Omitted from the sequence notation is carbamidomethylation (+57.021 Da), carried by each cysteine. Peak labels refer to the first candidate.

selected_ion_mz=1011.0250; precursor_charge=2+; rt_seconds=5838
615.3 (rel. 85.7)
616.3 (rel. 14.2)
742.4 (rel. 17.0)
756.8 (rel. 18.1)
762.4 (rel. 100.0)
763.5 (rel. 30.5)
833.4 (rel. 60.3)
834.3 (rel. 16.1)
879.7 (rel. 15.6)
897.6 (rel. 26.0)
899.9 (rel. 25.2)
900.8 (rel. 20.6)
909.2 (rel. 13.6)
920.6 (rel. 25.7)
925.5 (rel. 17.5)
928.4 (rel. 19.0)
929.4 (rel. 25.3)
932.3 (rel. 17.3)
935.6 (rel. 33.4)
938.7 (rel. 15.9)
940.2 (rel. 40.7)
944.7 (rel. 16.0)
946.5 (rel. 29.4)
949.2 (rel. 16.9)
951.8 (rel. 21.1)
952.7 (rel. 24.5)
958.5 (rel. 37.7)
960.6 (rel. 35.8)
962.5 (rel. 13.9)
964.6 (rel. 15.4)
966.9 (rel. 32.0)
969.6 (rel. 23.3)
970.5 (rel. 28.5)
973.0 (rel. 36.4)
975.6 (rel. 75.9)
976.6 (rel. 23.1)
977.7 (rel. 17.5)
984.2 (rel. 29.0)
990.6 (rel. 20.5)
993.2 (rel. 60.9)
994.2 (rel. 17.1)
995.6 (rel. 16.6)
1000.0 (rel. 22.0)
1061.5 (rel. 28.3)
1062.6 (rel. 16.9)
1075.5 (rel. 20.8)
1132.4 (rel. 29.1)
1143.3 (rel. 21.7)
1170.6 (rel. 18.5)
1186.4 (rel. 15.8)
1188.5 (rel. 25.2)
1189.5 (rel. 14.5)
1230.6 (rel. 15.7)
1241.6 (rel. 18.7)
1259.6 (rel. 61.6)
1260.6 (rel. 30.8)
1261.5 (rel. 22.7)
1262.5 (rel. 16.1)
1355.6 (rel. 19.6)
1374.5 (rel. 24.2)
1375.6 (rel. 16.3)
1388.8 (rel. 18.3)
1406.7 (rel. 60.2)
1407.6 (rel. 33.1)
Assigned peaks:
y5: 615.3
y5 13C: 616.3
b7-H2O: 742.4
y6: 762.4
y6 13C: 763.5
y7: 833.4
y7 13C: 834.3
y16++: 909.2
y8: 946.5
b9: 960.6
y9: 1061.5
y9 13C: 1062.6
b10: 1075.5
y10: 1132.4
b11-H2O: 1170.6
b12-H2O: 1241.6
b12: 1259.6
b12 13C: 1260.6
b13: 1406.7
b13 13C: 1407.6
Top candidate: FGIESLLEADLAFPELEK
How sure: 99%
Alternative assignments: -
Mods: none
Calculated mass: 2020.0405 Da
Matched intensity: 40%
Bonds covered: 7 of 17
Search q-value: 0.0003
Precursor neutral mass: 2020.035 Da
Order taken from the database: F1-G2, I3-E8, P14-K18

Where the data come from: Protein cleavage by trypsin. Method used for fragmentation: CID. Expect fragment mass errors of up to 0.5 m/z.